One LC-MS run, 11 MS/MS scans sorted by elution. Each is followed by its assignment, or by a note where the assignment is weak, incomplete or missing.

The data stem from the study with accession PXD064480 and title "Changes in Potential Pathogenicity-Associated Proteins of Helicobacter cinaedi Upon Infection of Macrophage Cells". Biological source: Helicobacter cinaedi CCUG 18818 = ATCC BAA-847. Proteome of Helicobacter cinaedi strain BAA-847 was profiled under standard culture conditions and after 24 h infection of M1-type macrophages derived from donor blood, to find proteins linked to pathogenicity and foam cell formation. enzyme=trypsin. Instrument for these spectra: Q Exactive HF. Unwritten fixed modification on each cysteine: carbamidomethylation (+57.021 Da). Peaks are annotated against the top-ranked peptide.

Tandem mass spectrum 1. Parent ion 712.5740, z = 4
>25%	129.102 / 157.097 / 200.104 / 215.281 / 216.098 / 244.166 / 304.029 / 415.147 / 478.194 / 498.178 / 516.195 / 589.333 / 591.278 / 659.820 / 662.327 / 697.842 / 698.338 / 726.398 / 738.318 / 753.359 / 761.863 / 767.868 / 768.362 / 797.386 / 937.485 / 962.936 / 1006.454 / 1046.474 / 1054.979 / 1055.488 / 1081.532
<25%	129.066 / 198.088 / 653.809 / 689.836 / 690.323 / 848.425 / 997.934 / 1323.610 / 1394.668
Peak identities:
m/z 589.33: y(5)
m/z 726.40: y(6) +H
m/z 937.49: y(8) +PN
m/z 1081.53: y(10) +GS
m/z 662.33: y(12)²⁺ +NQ
m/z 1394.67: y(13) +A
m/z 697.84: y(13)²⁺
m/z 761.86: y(14)²⁺ +Q
m/z 797.39: y(15)²⁺ +A
m/z 962.94: y(18)²⁺ +DDT
m/z 1006.45: y(19)²⁺ +S
m/z 1054.98: y(20)²⁺ +P
m/z 216.10: b(2) +TN
m/z 478.19: b(4) +FD
m/z 591.28: b(5) +I
m/z 738.32: b(6) +M[+15.9949]
m/z 129.10: y(1)-H2O
m/z 653.81: y(12)-NH3²⁺
m/z 753.36: y(14)-NH3²⁺
m/z 997.93: y(19)-NH3²⁺
m/z 1046.47: y(20)-NH3²⁺
m/z 198.09: b(2)-H2O
m/z 200.10: internal AQ
m/z 415.15: internal PSDD
m/z 516.20: internal PSDDT
m/z 698.34: y(13)²⁺ isotope
m/z 1055.49: y(20)²⁺ isotope
Candidate sequences:
1. TNFDIM[+15.9949]PSDDTAQANQGSPNHANKEK with an M+1 precursor 99%

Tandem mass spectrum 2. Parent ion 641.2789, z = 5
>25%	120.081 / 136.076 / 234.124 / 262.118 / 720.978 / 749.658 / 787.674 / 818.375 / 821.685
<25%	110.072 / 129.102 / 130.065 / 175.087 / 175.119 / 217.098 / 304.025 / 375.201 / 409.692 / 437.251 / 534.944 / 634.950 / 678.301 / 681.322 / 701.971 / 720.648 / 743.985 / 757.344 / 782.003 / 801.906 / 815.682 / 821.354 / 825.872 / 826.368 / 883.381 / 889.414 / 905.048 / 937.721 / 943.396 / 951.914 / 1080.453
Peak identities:
m/z 175.12: y(1) +R
m/z 437.25: y(3) +VY
m/z 681.32: y(5) +ED
m/z 818.38: y(6) +H
m/z 409.69: y(6)²⁺
m/z 889.41: y(7) +A
m/z 678.30: y(13)²⁺
m/z 757.34: y(15)²⁺ +GT
m/z 825.87: y(16)²⁺ +H
m/z 883.38: y(17)²⁺ +D
m/z 951.91: y(18)²⁺ +H
m/z 634.95: y(18)³⁺
m/z 1080.45: y(21)²⁺ +GAE
m/z 720.65: y(21)³⁺
m/z 749.66: y(22)³⁺ +S
m/z 821.69: y(24)³⁺ +TN[+0.9840]
m/z 905.05: y(26)³⁺ +SY
m/z 262.12: b(2) +NF
m/z 375.20: b(3) +I
m/z 943.40: b(18)-H2O²⁺
m/z 234.12: a(2)
m/z 110.07: imm(H)
m/z 120.08: imm(F)
m/z 136.08: imm(Y)
m/z 720.98: y(21)³⁺ isotope
m/z 826.37: y(16)²⁺ isotope
Candidate sequences:
1. NFINSYTN[+0.9840]SGAEHDHGTGGGGTHAHEDVYR with an M+1 precursor 45%
2. NFIN[+0.9840]SYTNSGAEHDHGTGGGGTHAHEDVYR with an M+1 precursor 45%

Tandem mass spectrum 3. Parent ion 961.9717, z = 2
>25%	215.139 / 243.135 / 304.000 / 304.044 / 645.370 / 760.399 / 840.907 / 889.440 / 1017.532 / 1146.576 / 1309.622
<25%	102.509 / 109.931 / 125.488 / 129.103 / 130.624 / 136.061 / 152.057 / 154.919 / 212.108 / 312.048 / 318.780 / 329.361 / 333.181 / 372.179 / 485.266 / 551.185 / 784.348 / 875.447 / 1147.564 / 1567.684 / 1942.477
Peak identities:
m/z 645.37: y(5)
m/z 760.40: y(6) +N[+0.9840]
m/z 889.44: y(7) +E
m/z 1017.53: y(8) +K
m/z 1146.58: y(9) +E
m/z 1309.62: y(10) +Y
m/z 840.91: y(13)²⁺ +IEE
m/z 243.14: b(2) +EI
m/z 485.27: b(4) +IE
m/z 215.14: a(2)
m/z 372.18: internal IEE
Candidate sequences:
1. EIIEEYEKEN[+0.9840]QLQTR 98%

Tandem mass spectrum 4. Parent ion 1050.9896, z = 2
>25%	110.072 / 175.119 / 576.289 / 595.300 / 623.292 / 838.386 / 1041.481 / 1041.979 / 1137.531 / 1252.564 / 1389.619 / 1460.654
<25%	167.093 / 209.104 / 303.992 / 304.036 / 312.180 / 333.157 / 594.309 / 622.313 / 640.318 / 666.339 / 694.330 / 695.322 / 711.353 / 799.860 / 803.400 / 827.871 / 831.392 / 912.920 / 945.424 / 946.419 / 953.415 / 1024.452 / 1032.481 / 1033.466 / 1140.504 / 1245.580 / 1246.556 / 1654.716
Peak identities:
m/z 175.12: y(1) +R
m/z 312.18: y(2) +H
m/z 576.29: y(4) +TY
m/z 838.39: y(6) +FD
m/z 953.42: y(7) +D
m/z 1024.45: y(8) +A
m/z 1137.53: y(9) +L
m/z 1252.56: y(10) +D
m/z 1389.62: y(11) +H
m/z 695.32: y(11)²⁺
m/z 1460.65: y(12) +A
m/z 1654.72: y(14) +GH
m/z 827.87: y(14)²⁺
m/z 912.92: y(16)²⁺ +GL
m/z 333.16: b(3) +QFG
m/z 640.32: b(6) +LGH
m/z 711.35: b(7) +A
m/z 622.31: b(6)-H2O
m/z 623.29: b(6)-NH3
m/z 694.33: b(7)-NH3
m/z 831.39: b(8)-NH3
m/z 945.42: b(9)-H2O
m/z 946.42: b(9)-NH3
m/z 1245.58: b(12)-NH3
m/z 1041.48: prec-H2O²⁺
m/z 1041.98: prec-NH3²⁺
m/z 209.10: internal HA
m/z 110.07: imm(H)
Candidate sequences:
1. QFGLGHAHDLADFDTYHR with an M+1 precursor 99%

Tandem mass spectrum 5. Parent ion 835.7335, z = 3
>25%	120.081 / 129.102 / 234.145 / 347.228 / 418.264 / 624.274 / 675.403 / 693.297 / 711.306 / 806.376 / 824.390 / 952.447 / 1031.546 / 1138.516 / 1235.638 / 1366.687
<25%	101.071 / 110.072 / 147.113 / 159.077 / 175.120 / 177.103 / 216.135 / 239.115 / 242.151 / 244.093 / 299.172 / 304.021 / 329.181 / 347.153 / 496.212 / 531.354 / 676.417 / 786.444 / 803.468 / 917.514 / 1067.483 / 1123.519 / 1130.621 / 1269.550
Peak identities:
m/z 147.11: y(1) +K
m/z 234.15: y(2) +S
m/z 347.23: y(3) +I
m/z 418.26: y(4) +A
m/z 531.35: y(5) +L
m/z 675.40: y(7) +GS
m/z 803.47: y(8) +Q
m/z 917.51: y(9) +N
m/z 1031.55: y(10) +N
m/z 1235.64: y(12) +GF
m/z 1366.69: y(13) +M
m/z 239.12: b(2) +HT
m/z 496.21: b(4) +QE
m/z 624.27: b(5) +Q
m/z 711.31: b(6) +S
m/z 824.39: b(7) +L
m/z 952.45: b(8) +Q
m/z 1067.48: b(9) +N[+0.9840]
m/z 1138.52: b(10) +A
m/z 1269.55: b(11) +M
m/z 129.10: y(1)-H2O
m/z 216.14: y(2)-H2O
m/z 786.44: y(8)-NH3
m/z 693.30: b(6)-H2O
m/z 347.15: b(6)-H2O²⁺
m/z 806.38: b(7)-H2O
m/z 242.15: internal LQ
m/z 244.09: internal QN[+0.9840]
m/z 329.18: internal QSL
m/z 101.07: imm(Q)
m/z 110.07: imm(H)
m/z 120.08: imm(F)
Candidate sequences:
1. HTQEQSLQN[+0.9840]AMGFNNQGSLAISK with an M+1 precursor 90%

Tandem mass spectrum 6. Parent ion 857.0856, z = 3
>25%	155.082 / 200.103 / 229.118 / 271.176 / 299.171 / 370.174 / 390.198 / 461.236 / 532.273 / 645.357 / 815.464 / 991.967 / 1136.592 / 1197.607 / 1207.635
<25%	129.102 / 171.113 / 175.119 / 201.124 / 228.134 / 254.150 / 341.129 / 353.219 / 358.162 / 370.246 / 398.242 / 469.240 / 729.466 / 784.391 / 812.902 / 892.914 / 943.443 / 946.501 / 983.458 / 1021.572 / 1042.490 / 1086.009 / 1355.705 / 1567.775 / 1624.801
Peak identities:
m/z 390.20: y(3) +NEK
m/z 461.24: y(4) +A
m/z 532.27: y(5) +A
m/z 645.36: y(6) +L
m/z 815.46: y(8) +GI
m/z 946.50: y(9) +M
m/z 1197.61: y(12) +GGH
m/z 1567.78: y(15) +PCL
m/z 784.39: y(15)²⁺
m/z 1624.80: y(16) +G
m/z 812.90: y(16)²⁺
m/z 892.91: y(17)²⁺ +C
m/z 943.44: y(18)²⁺ +T
m/z 991.97: y(19)²⁺ +P
m/z 1042.49: y(20)²⁺ +T
m/z 1086.01: y(21)²⁺ +S
m/z 200.10: b(3) +AGA
m/z 299.17: b(4) +V
m/z 398.24: b(5) +V
m/z 129.10: y(1)-H2O
m/z 983.46: b(11)-H2O
m/z 271.18: a(4)
m/z 370.25: a(5)
m/z 155.08: internal GP
m/z 171.11: internal AV
m/z 228.13: internal GAV
Candidate sequences:
1. AGAVVSTPTCGPCLGGHMGILAANEK with an M+1 precursor 99%

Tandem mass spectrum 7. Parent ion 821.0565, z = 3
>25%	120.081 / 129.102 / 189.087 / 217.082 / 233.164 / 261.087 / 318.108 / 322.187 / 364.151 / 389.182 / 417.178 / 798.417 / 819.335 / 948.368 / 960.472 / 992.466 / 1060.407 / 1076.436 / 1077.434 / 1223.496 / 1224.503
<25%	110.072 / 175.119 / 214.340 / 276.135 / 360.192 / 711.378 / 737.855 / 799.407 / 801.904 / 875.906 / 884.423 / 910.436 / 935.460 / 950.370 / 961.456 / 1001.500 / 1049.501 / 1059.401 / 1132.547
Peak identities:
m/z 175.12: y(1) +R
m/z 322.19: y(2) +F
m/z 711.38: y(5) +FLE
m/z 798.42: y(6) +S
m/z 935.46: y(7) +H
m/z 1049.50: y(8) +N
m/z 884.42: y(15)²⁺
m/z 992.47: y(17)²⁺ +TD
m/z 217.08: b(2) +SE
m/z 364.15: b(3) +F
m/z 1132.55: y(9)-CH4SO
m/z 875.91: y(15)-NH3²⁺
m/z 960.47: y(17)-CH4SO²⁺
m/z 961.46: b(9)-H2O
m/z 189.09: a(2)
m/z 110.07: imm(H)
m/z 120.08: imm(F)
Candidate sequences:
1. SEFLTDTKGEGVM[+15.9949]NHSFLEFR with an M+1 precursor 99%

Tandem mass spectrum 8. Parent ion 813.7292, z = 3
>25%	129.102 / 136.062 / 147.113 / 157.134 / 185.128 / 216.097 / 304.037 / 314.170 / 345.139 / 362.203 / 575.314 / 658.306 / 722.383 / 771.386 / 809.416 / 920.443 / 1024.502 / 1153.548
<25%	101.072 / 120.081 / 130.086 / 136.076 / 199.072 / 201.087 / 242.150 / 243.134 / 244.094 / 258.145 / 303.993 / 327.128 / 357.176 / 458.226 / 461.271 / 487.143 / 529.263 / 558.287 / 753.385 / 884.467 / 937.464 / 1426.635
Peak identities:
m/z 147.11: y(1) +K
m/z 362.20: y(3) +SQ
m/z 461.27: y(4) +V
m/z 575.31: y(5) +N
m/z 722.38: y(6) +F
m/z 809.42: y(7) +S
m/z 937.46: y(8) +Q
m/z 1024.50: y(9) +S
m/z 1153.55: y(10) +E
m/z 1426.64: y(13) +DSA
m/z 185.13: b(2) +AL
m/z 314.17: b(3) +E
m/z 529.26: b(5) +SQ
m/z 658.31: b(6) +E
m/z 771.39: b(7) +I
m/z 884.47: b(8) +L
m/z 129.10: y(1)-H2O
m/z 130.09: y(1)-NH3
m/z 258.15: y(2)-NH3
m/z 558.29: y(5)-NH3
m/z 920.44: y(8)-NH3
m/z 753.39: b(7)-H2O
m/z 157.13: a(2)
m/z 201.09: internal AE
m/z 216.10: internal SQ
m/z 242.15: internal LQ
m/z 243.13: internal LE
m/z 244.09: internal QD
m/z 327.13: internal ESQ-H2O
m/z 345.14: internal ESQ
m/z 357.18: internal LQD
m/z 458.23: internal LESQ
m/z 101.07: imm(Q)
m/z 120.08: imm(F)
Candidate sequences:
1. ALESQEILQDSAESQSFNVSQK with an M+1 precursor 99%

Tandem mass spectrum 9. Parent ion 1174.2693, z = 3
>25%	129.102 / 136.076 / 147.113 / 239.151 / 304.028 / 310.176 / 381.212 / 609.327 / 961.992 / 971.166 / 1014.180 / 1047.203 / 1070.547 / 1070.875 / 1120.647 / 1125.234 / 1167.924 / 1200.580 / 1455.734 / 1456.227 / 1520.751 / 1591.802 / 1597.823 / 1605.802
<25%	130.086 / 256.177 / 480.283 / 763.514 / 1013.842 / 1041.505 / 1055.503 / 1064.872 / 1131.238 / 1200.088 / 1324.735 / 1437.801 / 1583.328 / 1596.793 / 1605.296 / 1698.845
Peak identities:
m/z 147.11: y(1) +K
m/z 310.18: y(2) +Y
m/z 381.21: y(3) +A
m/z 480.28: y(4) +V
m/z 609.33: y(5) +E
m/z 1055.50: y(9)
m/z 1596.79: y(14)
m/z 1041.51: y(18)²⁺
m/z 1200.09: y(21)²⁺ +GFI
m/z 256.18: b(2) +VR
m/z 763.51: b(7)
m/z 1120.65: b(10) +NQD
m/z 1324.74: b(12) +GF
m/z 1437.80: b(13) +I
m/z 1597.82: b(14) +C
m/z 961.99: b(17)²⁺ +SHT
m/z 1455.73: b(26)²⁺
m/z 1605.30: b(29)²⁺ +EVA
m/z 129.10: y(1)-H2O
m/z 130.09: y(1)-NH3
m/z 239.15: b(2)-NH3
m/z 1167.92: prec-NH3³⁺
m/z 136.08: imm(Y)
m/z 1200.58: y(21)²⁺ isotope
m/z 1456.23: b(26)²⁺ isotope
m/z 1605.80: b(29)²⁺ isotope
Candidate sequences:
1. VRVPVIVNQDGFICSHTAQSVRPFSDEVAYK with an M+2 precursor 90%

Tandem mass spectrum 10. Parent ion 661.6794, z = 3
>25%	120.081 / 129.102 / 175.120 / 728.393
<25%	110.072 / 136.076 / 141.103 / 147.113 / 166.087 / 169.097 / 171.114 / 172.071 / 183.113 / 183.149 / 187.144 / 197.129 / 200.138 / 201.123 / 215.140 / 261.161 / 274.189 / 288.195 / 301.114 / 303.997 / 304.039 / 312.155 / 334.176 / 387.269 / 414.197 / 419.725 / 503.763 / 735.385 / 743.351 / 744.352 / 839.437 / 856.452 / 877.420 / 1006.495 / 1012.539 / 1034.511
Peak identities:
m/z 175.12: y(1) +R
m/z 387.27: y(3) +VI
m/z 728.39: y(6) +PED
m/z 856.45: y(7) +Q
m/z 1012.54: y(9) +GV
m/z 735.39: y(13)²⁺
m/z 172.07: b(2) +NG
m/z 301.11: b(3) +E
m/z 414.20: b(4) +I
m/z 419.73: y(7)-H2O²⁺
Candidate sequences:
1. NGEIVDQITGVQPEDVIR with an M+1 precursor 99%

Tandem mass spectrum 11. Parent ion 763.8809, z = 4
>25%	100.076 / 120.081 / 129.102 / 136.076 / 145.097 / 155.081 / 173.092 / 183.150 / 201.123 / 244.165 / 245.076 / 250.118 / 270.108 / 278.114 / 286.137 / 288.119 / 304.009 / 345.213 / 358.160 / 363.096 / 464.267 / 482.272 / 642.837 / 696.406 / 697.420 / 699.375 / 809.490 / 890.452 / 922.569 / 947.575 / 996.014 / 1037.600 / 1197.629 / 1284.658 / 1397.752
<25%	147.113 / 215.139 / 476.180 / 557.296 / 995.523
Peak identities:
m/z 147.11: y(1) +K
m/z 244.17: y(2) +P
m/z 345.21: y(3) +T
m/z 482.27: y(4) +H
m/z 696.41: y(6) +TI
m/z 809.49: y(7) +I
m/z 922.57: y(8) +I
m/z 1037.60: y(9) +D
m/z 1197.63: y(10) +C
m/z 1284.66: y(11) +S
m/z 642.84: y(11)²⁺
m/z 1397.75: y(12) +L
m/z 699.38: y(12)²⁺
m/z 173.09: b(2) +AT
m/z 288.12: b(3) +D
m/z 557.30: b(6) +LGV
m/z 129.10: y(1)-H2O
m/z 464.27: y(4)-H2O
m/z 155.08: b(2)-H2O
m/z 270.11: b(3)-H2O
m/z 145.10: a(2)
m/z 201.12: internal LS
m/z 215.14: internal IT
m/z 245.08: internal DE
m/z 250.12: internal NY-CO
m/z 278.11: internal NY
m/z 286.14: internal DLG
m/z 358.16: internal DEI
m/z 363.10: internal SCD
m/z 476.18: internal LSCD
m/z 120.08: imm(F)
m/z 136.08: imm(Y)
Candidate sequences:
1. ATDLGVNYTTNFDEILSCDIITIHTPK with an M+1 precursor 98%